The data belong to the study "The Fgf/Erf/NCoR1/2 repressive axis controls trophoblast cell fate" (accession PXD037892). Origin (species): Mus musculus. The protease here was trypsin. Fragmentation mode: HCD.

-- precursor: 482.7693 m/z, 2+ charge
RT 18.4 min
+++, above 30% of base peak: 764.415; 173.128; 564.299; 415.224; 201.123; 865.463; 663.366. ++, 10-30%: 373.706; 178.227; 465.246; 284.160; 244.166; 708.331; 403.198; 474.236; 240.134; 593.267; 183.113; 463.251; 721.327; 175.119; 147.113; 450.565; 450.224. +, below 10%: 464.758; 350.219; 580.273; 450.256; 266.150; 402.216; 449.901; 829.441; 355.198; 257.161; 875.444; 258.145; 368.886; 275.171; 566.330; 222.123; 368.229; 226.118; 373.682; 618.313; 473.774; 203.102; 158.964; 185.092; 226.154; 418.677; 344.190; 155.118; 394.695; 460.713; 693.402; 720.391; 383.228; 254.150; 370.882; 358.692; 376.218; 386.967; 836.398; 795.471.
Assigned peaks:
  147.113 y1 +K
  275.171 y2 +Q
  376.218 y3 +T
  463.251 y4 +S
  564.299 y5 +T
  663.366 y6 +V
  764.415 y7 +T
  865.463 y8 +T
  201.123 b2 +VT
  257.161 y2-H2O
  258.145 y2-NH3
  373.706 y7-H2O++
  183.113 b2-H2O
  284.160 b3-H2O
  383.228 b4-H2O
  173.128 a2
  185.092 TT-H2O internal
  203.102 TT internal
Peptide matches:
- VTTVTSTQK [confident]
Chemical formula: C40H73N11O16 | Theoretical neutral mass: 963.5237 Da | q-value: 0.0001 | Protein: KAT8 regulatory NSL complex subunit 3 (Kansl3, A2RSY1) | Order not fixed by the main ion series: none